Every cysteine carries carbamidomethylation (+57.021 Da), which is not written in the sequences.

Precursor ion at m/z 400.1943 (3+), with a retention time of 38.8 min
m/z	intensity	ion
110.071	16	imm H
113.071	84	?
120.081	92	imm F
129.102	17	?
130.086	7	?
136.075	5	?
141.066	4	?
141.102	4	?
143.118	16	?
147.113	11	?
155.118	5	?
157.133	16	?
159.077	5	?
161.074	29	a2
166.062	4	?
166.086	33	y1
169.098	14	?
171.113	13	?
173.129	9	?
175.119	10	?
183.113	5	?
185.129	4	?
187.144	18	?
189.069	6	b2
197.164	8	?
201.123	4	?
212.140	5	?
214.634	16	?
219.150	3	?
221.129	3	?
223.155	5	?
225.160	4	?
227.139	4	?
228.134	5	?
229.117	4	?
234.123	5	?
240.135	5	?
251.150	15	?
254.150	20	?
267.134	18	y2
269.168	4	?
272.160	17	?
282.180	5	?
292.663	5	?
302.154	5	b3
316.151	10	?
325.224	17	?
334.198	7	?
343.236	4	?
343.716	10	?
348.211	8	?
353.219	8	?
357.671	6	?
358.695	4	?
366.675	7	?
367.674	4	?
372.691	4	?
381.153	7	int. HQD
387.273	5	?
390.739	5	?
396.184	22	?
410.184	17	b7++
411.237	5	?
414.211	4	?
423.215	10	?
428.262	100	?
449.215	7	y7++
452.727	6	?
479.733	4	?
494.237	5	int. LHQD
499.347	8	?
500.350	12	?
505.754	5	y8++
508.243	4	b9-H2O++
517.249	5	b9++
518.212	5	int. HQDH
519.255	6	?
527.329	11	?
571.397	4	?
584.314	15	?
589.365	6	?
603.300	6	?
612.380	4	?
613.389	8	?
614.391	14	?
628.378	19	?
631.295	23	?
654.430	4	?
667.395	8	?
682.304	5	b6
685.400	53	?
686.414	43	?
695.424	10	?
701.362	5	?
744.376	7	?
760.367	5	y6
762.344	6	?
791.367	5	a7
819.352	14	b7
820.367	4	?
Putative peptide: GMLHQDHITF 80%
Observed mass: 1197.561 Da

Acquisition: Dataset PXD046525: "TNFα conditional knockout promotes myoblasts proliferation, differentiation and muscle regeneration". Sample organism: Mus musculus. Experimental condition: material: primary myoblasts; genotype: floxed control (Tnf flox); time: 2 days differentiation; extract: cytoplasmic protein fraction. Enzyme used for proteolysis: trypsin. The fragmentation method was HCD, and the measurements were made on Orbitrap Exploris 480.